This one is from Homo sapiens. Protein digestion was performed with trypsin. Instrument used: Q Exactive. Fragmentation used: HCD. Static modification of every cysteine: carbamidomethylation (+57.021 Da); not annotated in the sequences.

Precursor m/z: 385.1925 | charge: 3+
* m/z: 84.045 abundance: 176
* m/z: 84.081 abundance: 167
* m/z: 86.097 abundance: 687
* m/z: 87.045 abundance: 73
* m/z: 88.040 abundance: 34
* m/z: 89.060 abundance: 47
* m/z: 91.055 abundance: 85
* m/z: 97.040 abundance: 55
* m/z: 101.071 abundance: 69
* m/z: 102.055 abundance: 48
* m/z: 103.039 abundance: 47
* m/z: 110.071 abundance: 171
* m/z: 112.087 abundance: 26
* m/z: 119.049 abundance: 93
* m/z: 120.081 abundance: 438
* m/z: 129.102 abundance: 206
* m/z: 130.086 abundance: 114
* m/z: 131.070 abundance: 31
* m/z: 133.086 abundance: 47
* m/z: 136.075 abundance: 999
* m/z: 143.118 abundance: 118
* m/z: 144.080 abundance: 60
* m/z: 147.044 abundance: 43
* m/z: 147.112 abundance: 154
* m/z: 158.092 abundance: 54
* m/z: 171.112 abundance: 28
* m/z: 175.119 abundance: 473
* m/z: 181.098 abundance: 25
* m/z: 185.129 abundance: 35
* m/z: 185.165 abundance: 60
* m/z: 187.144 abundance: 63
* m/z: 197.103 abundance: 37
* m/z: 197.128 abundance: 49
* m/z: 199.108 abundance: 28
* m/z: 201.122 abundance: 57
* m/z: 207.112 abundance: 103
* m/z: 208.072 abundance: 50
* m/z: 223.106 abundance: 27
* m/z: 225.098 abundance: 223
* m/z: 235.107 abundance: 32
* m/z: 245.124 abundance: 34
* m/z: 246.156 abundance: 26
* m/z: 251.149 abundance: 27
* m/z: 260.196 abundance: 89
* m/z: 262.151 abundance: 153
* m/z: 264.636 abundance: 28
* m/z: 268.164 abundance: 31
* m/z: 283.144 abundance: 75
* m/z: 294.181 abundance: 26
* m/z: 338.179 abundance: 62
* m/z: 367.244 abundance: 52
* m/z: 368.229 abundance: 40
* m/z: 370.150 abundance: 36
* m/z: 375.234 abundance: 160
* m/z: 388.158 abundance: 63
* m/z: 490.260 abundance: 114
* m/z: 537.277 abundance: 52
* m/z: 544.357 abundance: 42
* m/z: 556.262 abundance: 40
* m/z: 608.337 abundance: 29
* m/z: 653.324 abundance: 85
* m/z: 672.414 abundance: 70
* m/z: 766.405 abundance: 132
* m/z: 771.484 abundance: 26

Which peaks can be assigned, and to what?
{"86.10": "imm. L/I", "88.04": "imm. D", "110.07": "imm. H", "112.09": "imm. R-NH3", "136.08": "imm. Y", "158.09": "y1-NH3+", "175.12": "y1+", "197.10": "internal SH-CO", "201.12": "internal LS", "223.11": "a2+", "225.10": "internal SH", "245.12": "y2-NH3+", "251.15": "internal HL", "262.15": "y2+", "338.18": "internal SHL", "370.15": "b3-H2O+", "375.23": "y3+", "388.16": "b3+", "490.26": "y4+", "653.32": "y5+", "766.41": "y6+"}

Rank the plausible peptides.
YSHLYDLSR
Confidence: very high
Competing matches: none

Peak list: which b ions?
b3.

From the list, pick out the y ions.
y1, y2, y3, y4, y5 and y6.